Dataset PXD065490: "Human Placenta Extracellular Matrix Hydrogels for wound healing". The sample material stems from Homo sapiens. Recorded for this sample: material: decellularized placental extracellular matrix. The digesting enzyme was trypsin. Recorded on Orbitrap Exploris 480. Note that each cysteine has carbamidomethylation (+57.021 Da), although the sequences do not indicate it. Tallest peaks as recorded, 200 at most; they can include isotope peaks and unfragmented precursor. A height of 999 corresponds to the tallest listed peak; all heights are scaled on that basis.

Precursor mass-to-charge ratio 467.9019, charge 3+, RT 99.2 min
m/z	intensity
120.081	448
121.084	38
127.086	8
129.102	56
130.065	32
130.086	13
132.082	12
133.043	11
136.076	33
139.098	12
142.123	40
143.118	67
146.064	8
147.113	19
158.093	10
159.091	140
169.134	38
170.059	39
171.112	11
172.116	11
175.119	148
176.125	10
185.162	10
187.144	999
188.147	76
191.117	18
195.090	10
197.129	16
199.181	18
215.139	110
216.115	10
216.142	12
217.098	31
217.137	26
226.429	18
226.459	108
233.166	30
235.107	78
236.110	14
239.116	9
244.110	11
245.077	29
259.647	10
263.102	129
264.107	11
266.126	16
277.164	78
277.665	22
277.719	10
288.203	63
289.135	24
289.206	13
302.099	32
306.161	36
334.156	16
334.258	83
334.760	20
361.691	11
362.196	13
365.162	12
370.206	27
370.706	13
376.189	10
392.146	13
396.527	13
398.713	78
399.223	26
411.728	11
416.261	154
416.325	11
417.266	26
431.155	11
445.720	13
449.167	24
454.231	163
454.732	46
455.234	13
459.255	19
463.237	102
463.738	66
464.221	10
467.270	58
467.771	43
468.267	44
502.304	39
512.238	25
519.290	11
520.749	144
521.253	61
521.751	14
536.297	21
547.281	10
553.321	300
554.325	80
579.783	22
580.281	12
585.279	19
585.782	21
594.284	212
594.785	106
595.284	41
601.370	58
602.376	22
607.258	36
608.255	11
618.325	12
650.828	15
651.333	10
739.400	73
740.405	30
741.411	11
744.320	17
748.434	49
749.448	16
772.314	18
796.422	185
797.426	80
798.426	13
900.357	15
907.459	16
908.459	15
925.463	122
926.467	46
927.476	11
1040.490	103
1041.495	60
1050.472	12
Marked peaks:
- 120.081: imm F
- 121.084: imm F isotope
- 158.093: y1-NH3
- 159.091: imm W
- 175.119: y1
- 187.144: a2
- 188.147: a2 isotope
- 197.129: b2-H2O
- 215.139: b2
- 216.115: int GW-CO
- 216.142: b2 isotope
- 235.107: int FD-CO
- 236.110: int FD-CO isotope
- 244.110: int GW
- 245.077: int DE
- 263.102: int FD
- 264.107: int FD isotope
- 266.126: int HQ
- 277.164: y4^2+
- 277.665: y4^2+ isotope
- 288.203: y2
- 289.206: y2 isotope
- 302.099: int DEG
- 361.691: y5-NH3^2+
- 370.206: y5^2+
- 370.706: y5^2+ isotope
- 376.189: int LFD
- 392.146: int FDE
- 396.527: y9^3+
- 398.713: y6^2+
- 416.261: y3
- 417.266: y3 isotope
- 449.167: int FDEG
- 454.231: y7-H2O^2+
- 454.732: y7-H2O^2+ isotope
- 455.234: y7-H2O^2+ 2nd isotope
- 463.237: y7^2+
- 463.738: y7^2+ isotope
- 512.238: y8-NH3^2+
- 520.749: y8^2+
- 521.253: y8^2+ isotope
- 521.751: y8^2+ 2nd isotope
- 536.297: y4-NH3
- 553.321: y4
- 554.325: y4 isotope
- 585.279: y9-H2O^2+
- 585.782: y9-H2O^2+ isotope
- 594.284: y9^2+
- 594.785: y9^2+ isotope
- 595.284: y9^2+ 2nd isotope
- 650.828: y10^2+
- 651.333: y10^2+ isotope
- 739.400: y5
- 740.405: y5 isotope
- 741.411: y5 2nd isotope
- 796.422: y6
- 797.426: y6 isotope
- 798.426: y6 2nd isotope
- 907.459: y7-H2O
- 908.459: y7-H2O isotope
- 925.463: y7
- 926.467: y7 isotope
- 927.476: y7 2nd isotope
- 1040.490: y8
- 1041.495: y8 isotope
Rank 1: TLFDEGWHQIR
Confidence: 99%
Formula: C64H92N18O18 | Calculated monoisotopic mass: 1400.6837 Da | Bonds covered: 10 of 10 | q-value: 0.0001 | Protein's organism: Homo sapiens | Measured neutral mass: 1400.684 Da